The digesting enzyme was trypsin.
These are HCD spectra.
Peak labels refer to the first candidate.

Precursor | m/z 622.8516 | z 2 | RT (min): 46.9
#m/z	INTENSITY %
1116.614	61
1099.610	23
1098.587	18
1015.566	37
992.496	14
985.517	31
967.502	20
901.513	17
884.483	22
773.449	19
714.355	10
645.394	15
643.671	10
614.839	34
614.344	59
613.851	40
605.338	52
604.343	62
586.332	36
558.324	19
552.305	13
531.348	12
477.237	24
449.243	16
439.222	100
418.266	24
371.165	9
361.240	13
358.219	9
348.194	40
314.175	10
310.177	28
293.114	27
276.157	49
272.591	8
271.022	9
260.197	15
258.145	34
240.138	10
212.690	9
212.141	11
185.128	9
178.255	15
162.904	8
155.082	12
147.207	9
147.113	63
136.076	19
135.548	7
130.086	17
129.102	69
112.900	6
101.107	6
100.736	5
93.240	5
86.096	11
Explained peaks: 147.113 is y(1), 260.197 is y(2), 361.240 is y(3), 418.266 is y(4), 531.348 is y(5), 645.394 is y(6), 773.449 is y(7), 901.513 is y(8), 1015.566 is y(9), 1116.614 is y(10), 714.355 is b(6), 985.517 is b(9), 1098.587 is b(10), 129.102 is y(1)-H2O, 130.086 is y(1)-NH3, 884.483 is y(8)-NH3, 212.141 is b(2)-H2O, 967.502 is b(9)-H2O, 101.107 is a(1), 613.851 is prec-H2O++, 614.344 is prec-NH3++, 371.165 is int NQQ, 86.096 is L/I immonium
Interpretation: KTNQQNLGTIK, probability 99%
Modified residues: none
Formula: C52H93N17O18
Calculated mass: 1243.6884 Da
Neutral mass: 1243.689 Da
Residues the ladder does not order: none